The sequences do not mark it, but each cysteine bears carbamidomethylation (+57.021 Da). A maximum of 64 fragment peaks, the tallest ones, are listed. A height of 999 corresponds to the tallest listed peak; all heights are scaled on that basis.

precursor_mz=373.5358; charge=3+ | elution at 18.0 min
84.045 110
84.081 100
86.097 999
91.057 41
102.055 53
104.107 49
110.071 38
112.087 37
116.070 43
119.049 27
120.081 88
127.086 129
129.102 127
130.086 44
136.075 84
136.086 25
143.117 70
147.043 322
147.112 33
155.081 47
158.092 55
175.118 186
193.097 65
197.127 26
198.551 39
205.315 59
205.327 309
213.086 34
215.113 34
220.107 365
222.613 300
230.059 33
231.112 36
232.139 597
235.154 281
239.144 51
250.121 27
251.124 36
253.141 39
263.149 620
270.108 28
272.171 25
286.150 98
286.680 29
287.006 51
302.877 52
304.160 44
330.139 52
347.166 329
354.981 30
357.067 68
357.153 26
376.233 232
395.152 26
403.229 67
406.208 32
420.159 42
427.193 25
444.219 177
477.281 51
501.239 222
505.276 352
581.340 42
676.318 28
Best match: [+26.0157]-VHIEIGPDGR (prob. 0.90)
Calculated mass: 1117.5880 Da
Bond coverage: 8 of 9
Precursor neutral mass: 1117.586 Da
Stretches of unproven order: V1-H2
Fragment ions:
84.045 110 imm. E-H2O
84.081 100 none
86.097 999 imm. L/I
91.057 41 none
102.055 53 imm. E
104.107 49 none
110.071 38 imm. H
112.087 37 imm. R-NH3
116.070 43 none
119.049 27 none
120.081 88 none
127.086 129 internal GP-CO
129.102 127 none
130.086 44 none
136.075 84 none
136.086 25 none
143.117 70 none
147.043 322 none
147.112 33 none
155.081 47 internal GP
158.092 55 y1-NH3
175.118 186 y1
193.097 65 none
197.127 26 none
198.551 39 none
205.315 59 none
205.327 309 none
213.086 34 internal PD
215.113 34 y2-NH3
220.107 365 none
222.613 300 y4^2+
230.059 33 none
231.112 36 none
232.139 597 y2
235.154 281 a2
239.144 51 none
250.121 27 none
251.124 36 y5^2+
253.141 39 b4^2+
263.149 620 b2
270.108 28 internal GPD
272.171 25 none
286.150 98 none
286.680 29 none
287.006 51 none
302.877 52 none
304.160 44 none
330.139 52 y3-NH3
347.166 329 y3
354.981 30 none
357.067 68 none
357.153 26 none
376.233 232 b3
395.152 26 none
403.229 67 none
406.208 32 none
420.159 42 none
427.193 25 y4-NH3
444.219 177 y4
477.281 51 a4
501.239 222 y5
505.276 352 b4
581.340 42 none
676.318 28 none

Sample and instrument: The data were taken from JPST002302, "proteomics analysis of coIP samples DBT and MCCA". The sample under study is from Mus musculus. Conditions of this sample: treatment: anti-MCCA antibody pull-down. The proteins underwent trypsin digestion. These are HCD spectra acquired on Q Exactive.